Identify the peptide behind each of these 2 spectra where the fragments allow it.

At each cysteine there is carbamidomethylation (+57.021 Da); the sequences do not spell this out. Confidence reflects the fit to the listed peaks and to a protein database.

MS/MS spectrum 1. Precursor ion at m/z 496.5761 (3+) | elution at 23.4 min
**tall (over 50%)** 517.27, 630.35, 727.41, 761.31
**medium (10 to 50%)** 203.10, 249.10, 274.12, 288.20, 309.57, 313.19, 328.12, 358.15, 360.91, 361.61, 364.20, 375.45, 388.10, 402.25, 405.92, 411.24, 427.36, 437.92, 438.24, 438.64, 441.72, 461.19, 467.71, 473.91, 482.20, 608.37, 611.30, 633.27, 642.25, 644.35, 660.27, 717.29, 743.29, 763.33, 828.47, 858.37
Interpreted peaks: 288.20 [y2 +IR], 402.25 [y3 +N], 517.27 [y4 +N[Deamidated]], 630.35 [y5 +L], 727.41 [y6 +P], 828.47 [y7 +T], 249.10 [b4++], 660.27 [b5 +Y], 761.31 [b6 +T], 858.37 [b7 +P], 642.25 [b5-H2O], 743.29 [b6-H2O]
Sequences that fit: {"TEEHYTPLN[Deamidated]NIR": "75%", "TEEHYTPLNN[Deamidated]IR": "20%"}
Localization is not certain.
Source protein: 2-oxoglutarate dehydrogenase E1 component (sucA, A0A0H3C4B5)

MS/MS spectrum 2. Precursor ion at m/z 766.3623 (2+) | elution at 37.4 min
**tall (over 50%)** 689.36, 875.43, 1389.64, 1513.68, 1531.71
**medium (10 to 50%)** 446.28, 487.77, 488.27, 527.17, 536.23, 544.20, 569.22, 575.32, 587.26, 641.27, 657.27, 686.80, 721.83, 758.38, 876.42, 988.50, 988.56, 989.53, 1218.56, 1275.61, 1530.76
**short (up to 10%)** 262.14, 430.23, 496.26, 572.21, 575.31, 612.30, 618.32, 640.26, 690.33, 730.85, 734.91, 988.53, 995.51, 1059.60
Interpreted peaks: 446.28 [y4], 575.31 [y5 +E], 689.36 [y6 +N], 875.43 [y7 +W], 988.53 [y8 +L], 1218.56 [y10 +N[Deamidated]D], 1275.61 [y11 +G], 1389.64 [y12 +N], 730.85 [y13++ +A], 544.20 [b6], 657.27 [b7 +L], 686.80 [y12-NH3++], 721.83 [y13-H2O++], 527.17 [b6-NH3], 640.26 [b7-NH3], 1531.71 [precursor]
Sequences that fit: {"AANGN[Deamidated]DLWNEALSR": "75%", "AAN[Deamidated]GNDLWNEALSR": "20%"}
Localization is not certain.
Source protein: Beta-barrel assembly machine (BAM) protein BamB (bamB, A0A0H3C8T6)

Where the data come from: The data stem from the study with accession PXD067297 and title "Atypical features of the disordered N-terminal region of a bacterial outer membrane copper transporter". Species sampled: Caulobacter vibrioides NA1000. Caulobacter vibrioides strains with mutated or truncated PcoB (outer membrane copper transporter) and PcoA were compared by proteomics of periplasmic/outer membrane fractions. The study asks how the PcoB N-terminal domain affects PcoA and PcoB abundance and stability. Experimental condition: strain: NA1000; medium: PYE. Protease for the digest: trypsin. Acquisition was done on timsTOF Pro.